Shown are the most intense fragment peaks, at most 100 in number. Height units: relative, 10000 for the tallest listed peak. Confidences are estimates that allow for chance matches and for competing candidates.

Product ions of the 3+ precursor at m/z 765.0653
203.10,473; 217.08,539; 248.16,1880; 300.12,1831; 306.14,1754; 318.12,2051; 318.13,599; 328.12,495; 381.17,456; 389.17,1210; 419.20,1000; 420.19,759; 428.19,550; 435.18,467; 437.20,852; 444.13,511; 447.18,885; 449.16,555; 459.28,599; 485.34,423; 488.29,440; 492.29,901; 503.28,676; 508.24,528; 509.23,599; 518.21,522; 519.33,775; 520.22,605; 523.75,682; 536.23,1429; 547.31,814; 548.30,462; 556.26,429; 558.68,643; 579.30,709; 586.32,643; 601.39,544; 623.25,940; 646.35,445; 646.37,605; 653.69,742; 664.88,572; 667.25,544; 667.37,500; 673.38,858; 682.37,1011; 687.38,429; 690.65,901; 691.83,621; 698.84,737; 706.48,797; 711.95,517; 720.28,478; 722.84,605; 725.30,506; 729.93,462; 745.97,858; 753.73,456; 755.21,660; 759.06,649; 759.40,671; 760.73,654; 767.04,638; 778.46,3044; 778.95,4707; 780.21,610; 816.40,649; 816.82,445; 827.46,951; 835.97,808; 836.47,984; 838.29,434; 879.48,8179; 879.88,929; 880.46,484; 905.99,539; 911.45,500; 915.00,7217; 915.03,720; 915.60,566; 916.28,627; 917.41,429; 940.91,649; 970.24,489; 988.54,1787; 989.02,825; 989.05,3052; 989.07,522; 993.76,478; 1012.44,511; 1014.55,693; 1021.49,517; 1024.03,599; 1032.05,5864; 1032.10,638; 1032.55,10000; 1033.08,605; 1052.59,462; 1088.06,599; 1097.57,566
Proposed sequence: TESFASDPILYRPVAVALDTK (0.99)
Theoretical neutral mass: 2292.2002 Da | Error: -11.4 ppm | Bond coverage: 11 of 20 | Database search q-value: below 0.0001 | Measured neutral mass: 2292.174 Da
Peaks accounted for:
  203.10 a2
  248.16 y2
  300.12 b3-H2O
  306.14 internal SFA
  318.12 b3
  435.18 internal ESFA
  447.18 b4-H2O
  508.24 a5
  518.21 b5-H2O
  536.23 b5
  547.31 y5
  646.37 y6
  664.88 y12-NH3 2+
  673.38 y12 2+
  720.28 b7-H2O
  729.93 y13 2+
  759.06 prec-H2O 3+
  778.46 y14 2+
  827.46 y15-NH3 2+
  835.97 y15 2+
  836.47 y15 2+ 13C
  879.48 y16 2+
  905.99 y17-H2O 2+
  915.00 y17 2+
  988.54 y18 2+
  1032.05 y19 2+
  1032.55 y19 2+ 13C
  1052.59 y10-NH3
  1088.06 y20-NH3 2+

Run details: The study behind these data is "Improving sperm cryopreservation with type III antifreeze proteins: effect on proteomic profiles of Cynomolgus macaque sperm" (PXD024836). Recorded for this sample: organism: Macaca fascicularis; material: sperm. Digestion enzyme: trypsin. Instrument: timsTOF Pro.